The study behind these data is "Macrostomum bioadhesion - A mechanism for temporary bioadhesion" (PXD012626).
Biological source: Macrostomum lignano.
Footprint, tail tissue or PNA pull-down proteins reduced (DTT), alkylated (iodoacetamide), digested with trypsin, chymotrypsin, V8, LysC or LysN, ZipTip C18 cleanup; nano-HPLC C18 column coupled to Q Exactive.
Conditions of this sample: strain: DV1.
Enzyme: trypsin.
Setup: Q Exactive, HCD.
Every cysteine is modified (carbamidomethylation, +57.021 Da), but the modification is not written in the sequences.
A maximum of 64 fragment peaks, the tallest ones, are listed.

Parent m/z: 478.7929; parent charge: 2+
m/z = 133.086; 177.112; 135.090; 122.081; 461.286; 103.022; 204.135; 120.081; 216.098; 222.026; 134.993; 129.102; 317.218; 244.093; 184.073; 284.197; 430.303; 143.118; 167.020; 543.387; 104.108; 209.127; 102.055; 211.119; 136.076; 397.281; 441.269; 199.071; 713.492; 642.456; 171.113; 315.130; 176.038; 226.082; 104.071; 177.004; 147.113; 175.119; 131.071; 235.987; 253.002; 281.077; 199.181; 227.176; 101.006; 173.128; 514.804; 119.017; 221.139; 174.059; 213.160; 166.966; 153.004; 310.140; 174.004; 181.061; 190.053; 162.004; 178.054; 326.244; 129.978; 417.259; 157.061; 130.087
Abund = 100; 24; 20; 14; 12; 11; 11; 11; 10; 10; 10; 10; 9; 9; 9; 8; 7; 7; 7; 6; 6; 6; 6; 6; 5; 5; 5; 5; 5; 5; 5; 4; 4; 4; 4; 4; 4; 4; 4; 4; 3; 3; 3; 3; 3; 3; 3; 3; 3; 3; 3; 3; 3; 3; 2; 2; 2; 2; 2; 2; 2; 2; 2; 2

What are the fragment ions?
102.055 is imm E, 129.102 is y1-H2O, 130.087 is y1-NH3, 147.113 is y1, 204.135 is y2, 216.098 is a2, 226.082 is b2-H2O, 244.093 is b2, 315.130 is b3, 317.218 is y3, 430.303 is y4, 543.387 is y5, 642.456 is y6, 713.492 is y7

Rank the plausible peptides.
1) NEAVILIGK	99%

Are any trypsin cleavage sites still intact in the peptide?
No site was missed.

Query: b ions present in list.
b2 and b3.

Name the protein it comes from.
Large ribosomal subunit protein uL10 (A0A1I8JKA8), residues 49 to 57 (shared; other genes: 6).

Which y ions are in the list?
y1, y2, y3, y4, y5, y6 and y7.